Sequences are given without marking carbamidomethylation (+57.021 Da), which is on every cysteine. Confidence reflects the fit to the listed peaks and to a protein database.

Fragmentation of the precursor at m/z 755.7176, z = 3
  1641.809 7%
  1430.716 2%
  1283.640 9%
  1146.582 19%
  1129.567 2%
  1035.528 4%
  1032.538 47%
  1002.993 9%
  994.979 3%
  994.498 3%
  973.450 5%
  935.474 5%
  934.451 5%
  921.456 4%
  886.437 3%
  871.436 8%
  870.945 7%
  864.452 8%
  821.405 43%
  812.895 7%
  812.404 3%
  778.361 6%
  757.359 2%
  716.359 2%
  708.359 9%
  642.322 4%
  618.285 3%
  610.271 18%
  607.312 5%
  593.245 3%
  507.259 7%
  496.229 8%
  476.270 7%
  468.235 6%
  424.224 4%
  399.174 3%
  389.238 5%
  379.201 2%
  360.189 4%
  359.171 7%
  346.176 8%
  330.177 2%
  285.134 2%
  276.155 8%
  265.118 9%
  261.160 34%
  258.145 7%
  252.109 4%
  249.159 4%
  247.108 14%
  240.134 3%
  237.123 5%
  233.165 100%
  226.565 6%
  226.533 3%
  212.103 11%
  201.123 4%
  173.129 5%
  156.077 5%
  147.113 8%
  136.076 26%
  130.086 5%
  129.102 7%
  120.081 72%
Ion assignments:
233.165 → a2
120.081 → imm F
1032.538 → y10
821.405 → y15++
261.160 → b2
136.076 → imm Y
1146.582 → y11
610.271 → internal PNFHN
247.108 → internal YT-H2O
212.103 → internal PN
1283.640 → y12
708.359 → y6
265.118 → internal YT
1002.993 → y18++
496.229 → internal PNFH
147.113 → y1
864.452 → y8
276.155 → y2
870.945 → y16++
476.270 → y4
359.171 → internal PNF
507.259 → b4-H2O
1641.809 → y15
812.895 → y15-NH3++
258.145 → y2-H2O
129.102 → y1-H2O
237.123 → internal YT-CO
173.129 → internal TV-CO
935.474 → y9
130.086 → y1-NH3
389.238 → y3
607.312 → y5
642.322 → y12++
921.456 → y17++
424.224 → b3
252.109 → internal HN
201.123 → internal TV
812.404 → y15-H2O++
399.174 → internal NFH
886.437 → b16-H2O++
1430.716 → y13
285.134 → internal FH
1129.567 → y11-NH3
Sequences that fit:
* FIYTVPNFHNPAGVTMSLEK [0.99]
Calculated monoisotopic mass: 2264.1300 Da; Error: +0.4 ppm; Intensity explained: 87%; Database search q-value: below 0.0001; Neutral mass: 2264.131 Da; Order not shown by the fragments: F1-I2, P6-N7, G13-V14

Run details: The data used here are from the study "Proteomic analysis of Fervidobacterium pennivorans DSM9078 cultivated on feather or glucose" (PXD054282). Biological source: Fervidobacterium pennivorans DSM 9078. Experimental condition: strain: DSM 9078; genome: CP003260. The peptides result from digestion with trypsin. Acquisition instrument: Orbitrap Exploris 480.